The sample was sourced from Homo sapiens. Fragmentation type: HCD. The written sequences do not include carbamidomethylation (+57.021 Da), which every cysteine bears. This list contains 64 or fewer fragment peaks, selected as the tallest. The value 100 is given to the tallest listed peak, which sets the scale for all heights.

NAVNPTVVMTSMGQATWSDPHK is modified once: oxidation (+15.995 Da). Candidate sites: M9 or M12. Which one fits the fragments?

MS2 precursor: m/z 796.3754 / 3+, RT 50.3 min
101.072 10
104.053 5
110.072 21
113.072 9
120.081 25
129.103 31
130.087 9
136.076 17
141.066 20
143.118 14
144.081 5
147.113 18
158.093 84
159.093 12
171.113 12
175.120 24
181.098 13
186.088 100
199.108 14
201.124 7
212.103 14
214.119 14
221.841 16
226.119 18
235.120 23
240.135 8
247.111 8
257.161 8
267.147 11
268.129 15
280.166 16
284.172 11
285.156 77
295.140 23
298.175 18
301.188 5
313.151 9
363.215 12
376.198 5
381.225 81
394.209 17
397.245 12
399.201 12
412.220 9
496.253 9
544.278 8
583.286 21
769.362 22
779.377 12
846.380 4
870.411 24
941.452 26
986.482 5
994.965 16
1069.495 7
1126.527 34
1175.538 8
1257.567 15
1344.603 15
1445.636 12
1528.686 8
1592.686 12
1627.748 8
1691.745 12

Compatible with y11 at 1257.567, y12 at 1344.603 and y13 at 1445.636: M9. Not compatible: M12. M9 carries the modification: NAVNPTVVM[Oxidation]TSMGQATWSDPHK.

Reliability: secure, 99%
What each peak is: y1 +K (147.11) | y2 +H (284.17) | y3 +P (381.23) | y5 +SD (583.29) | y6 +W (769.36) | y7 +T (870.41) | y8 +A (941.45) | y9 +Q (1069.50) | y10 +G (1126.53) | y11 +M (1257.57) | y12 +S (1344.60) | y13 +T (1445.64) | y14 +M[Oxidation] (1592.69) | y15 +V (1691.75) | y15²⁺ (846.38) | y18²⁺ +PTV (994.97) | b2 +NA (186.09) | b3 +V (285.16) | b4 +N (399.20) | b5 +P (496.25) | y1-H2O (129.10) | y1-NH3 (130.09) | y3-H2O (363.22) | y14-CH4SO (1528.69) | y15-CH4SO (1627.75) | b3-H2O (267.15) | b3-NH3 (268.13) | a2 (158.09) | a3 (257.16) | internal AV-CO (143.12) | internal AV (171.11) | internal PT-H2O (181.10) | internal PT (199.11) | internal TV (201.12) | internal NP (212.10) | internal VN (214.12) | internal PH (235.12) | internal VM[Oxidation] (247.11) | internal PTV-H2O (280.17) | internal NPT-H2O (295.14) | internal PTV (298.18) | internal NPT (313.15) | internal PTVV (397.25) | internal VNPT (412.22) | internal PTVVM[Oxidation] (544.28) | imm Q (101.07) | imm M (104.05) | imm H (110.07) | imm W (159.09)